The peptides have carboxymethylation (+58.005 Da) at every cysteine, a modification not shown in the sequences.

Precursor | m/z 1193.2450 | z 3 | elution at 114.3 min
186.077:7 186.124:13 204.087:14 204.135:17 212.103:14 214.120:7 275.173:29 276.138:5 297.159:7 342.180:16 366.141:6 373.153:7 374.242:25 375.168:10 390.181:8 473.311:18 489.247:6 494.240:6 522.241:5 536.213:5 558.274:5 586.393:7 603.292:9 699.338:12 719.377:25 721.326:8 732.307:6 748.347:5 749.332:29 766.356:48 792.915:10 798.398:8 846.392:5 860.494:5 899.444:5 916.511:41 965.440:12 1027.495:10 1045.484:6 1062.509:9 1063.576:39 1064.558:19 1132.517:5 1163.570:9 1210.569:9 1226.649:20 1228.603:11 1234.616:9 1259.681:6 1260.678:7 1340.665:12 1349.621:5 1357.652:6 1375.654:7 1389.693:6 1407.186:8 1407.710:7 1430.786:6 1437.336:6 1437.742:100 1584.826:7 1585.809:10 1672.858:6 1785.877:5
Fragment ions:
y2 +GK 204.135
y3 +A 275.173
y4 +V 374.242
y5 +V 473.311
y6 +I 586.393
y10 916.511
y11 +F 1063.576
y12 +Y 1226.649
y14 +PN 1437.742
y14²⁺ 719.377
y15 +F 1584.826
y15²⁺ 792.915
y17 +NS 1785.877
b2 +NV 214.120
b3 +Q 342.180
b4 +F 489.247
b5 +N 603.292
b6 +Y 766.356
b9 +PQA 1062.509
b6-H2O 748.347
b6-NH3 749.332
b7-NH3 846.392
b9-NH3 1045.484
b10-NH3 1132.517
a2 186.124
int. PN 212.103
int. QF 276.138
int. PQA 297.159
int. NYP 375.168
int. QFN 390.181
int. FNYP 522.241
Putative peptide: NVQFNYPQASVTDVTQNSFPNYFGGSEIVVAGK (confidence 0.99)
Formula: C161H237N41O52
Theoretical neutral mass: 3576.7161 Da
Precursor error: -0.8 ppm
Share of listed intensity explained: 68%
Cleavages seen: 17 of 32
Precursor neutral mass: 3576.713 Da
Order not fixed by the main ion series: N1-V2, P7-A9, S10-Q16, N17-S18, P20-N21, G24-E27, G32-K33

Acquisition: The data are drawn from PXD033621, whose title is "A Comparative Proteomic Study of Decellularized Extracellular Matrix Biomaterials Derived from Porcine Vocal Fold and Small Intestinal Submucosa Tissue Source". Organism of origin: Sus scrofa. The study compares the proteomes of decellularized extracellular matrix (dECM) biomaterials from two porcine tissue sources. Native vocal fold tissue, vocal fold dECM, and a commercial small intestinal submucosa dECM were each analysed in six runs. Recorded for this sample: material: vocal fold; treatment: decellularized. Cleavage enzyme: trypsin. The mass spectrometer was Orbitrap Fusion.